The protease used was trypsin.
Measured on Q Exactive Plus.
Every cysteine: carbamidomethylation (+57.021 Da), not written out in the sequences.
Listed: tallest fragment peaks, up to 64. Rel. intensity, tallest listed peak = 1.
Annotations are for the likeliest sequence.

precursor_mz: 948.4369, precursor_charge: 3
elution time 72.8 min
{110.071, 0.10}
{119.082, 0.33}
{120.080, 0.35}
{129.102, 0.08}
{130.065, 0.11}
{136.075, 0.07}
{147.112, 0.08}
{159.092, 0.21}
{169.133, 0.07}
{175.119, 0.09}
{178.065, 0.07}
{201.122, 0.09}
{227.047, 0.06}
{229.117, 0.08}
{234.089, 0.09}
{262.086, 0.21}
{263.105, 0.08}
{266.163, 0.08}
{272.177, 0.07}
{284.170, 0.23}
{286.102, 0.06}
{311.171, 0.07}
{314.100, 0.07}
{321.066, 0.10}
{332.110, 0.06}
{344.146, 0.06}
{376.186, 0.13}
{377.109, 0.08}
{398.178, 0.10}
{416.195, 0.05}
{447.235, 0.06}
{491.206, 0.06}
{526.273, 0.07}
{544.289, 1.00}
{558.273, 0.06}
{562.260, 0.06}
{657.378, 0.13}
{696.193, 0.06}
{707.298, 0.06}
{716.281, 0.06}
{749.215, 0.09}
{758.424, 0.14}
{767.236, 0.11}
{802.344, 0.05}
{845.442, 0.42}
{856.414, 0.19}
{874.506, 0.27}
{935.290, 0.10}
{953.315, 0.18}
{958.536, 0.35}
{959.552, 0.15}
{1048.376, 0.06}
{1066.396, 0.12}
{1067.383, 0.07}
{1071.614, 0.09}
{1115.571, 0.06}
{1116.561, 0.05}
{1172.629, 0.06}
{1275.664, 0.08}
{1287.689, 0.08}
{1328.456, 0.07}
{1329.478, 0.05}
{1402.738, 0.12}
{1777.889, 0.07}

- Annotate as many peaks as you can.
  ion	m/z
imm. H	110.071
imm. F	120.080
y1-18	129.102
imm. Y	136.075
y1	147.112
imm. W	159.092
internal-LS	201.122
internal-DI	229.117
a2	234.089
b2	262.086
y2-18	266.163
y2	284.170
internal-DDT-18	314.100
internal-DDT	332.110
internal-DID	344.146
internal-IFD	376.186
b3	377.109
y3	447.235
y4-18	526.273
y4	544.289
y5	657.378
b6	696.193
b7-18	749.215
y6	758.424
b7	767.236
y7	845.442
b8-18	935.290
b8	953.315
y8	958.536
b9-18	1048.376
b9	1066.396
y9	1071.614
y11	1287.689
y12	1402.738
y15	1777.889

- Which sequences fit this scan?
  TCDGM[Oxidation]DAWIFDIDDTLLSTIPYHK, near certain, 99%